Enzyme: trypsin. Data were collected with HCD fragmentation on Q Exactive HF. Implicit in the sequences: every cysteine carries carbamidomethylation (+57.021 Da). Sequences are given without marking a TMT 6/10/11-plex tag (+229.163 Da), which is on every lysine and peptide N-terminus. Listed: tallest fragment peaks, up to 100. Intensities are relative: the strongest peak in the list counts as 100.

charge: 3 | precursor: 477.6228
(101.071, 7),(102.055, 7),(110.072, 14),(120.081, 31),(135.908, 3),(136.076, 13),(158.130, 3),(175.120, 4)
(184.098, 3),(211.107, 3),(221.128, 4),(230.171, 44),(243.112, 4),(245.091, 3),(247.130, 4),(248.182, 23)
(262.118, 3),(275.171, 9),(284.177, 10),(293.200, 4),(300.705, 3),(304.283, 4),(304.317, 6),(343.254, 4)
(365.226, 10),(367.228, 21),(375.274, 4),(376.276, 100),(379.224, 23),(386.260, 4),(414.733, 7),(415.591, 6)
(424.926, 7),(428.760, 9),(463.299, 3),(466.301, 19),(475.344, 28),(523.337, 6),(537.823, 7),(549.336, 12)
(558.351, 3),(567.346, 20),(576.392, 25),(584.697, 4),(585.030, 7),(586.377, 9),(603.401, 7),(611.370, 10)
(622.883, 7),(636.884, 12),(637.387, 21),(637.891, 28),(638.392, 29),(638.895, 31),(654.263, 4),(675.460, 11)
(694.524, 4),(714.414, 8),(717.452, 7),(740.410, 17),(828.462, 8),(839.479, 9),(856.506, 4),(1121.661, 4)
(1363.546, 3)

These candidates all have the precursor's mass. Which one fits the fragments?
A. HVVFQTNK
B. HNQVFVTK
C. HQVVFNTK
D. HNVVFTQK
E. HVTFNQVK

E. Matched b and y ions: 3 for A, 3 for B, 2 for C, 2 for D and 11 for E.

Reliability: confident, 99%
Peak assignments: y1 (376.276), y2 (475.344), y3 (603.401), y4 (717.452), b1 (367.228), b2 (466.301), b3 (567.346), b3++ (284.177), b4 (714.414), b5 (828.462), b5++ (414.733), y3-NH3 (586.377), b3-H2O (549.336), b3-H2O++ (275.171), int. FN (262.118), imm(Q) (101.071), imm(H) (110.072), imm(F) (120.081), cleaved tag (230.171)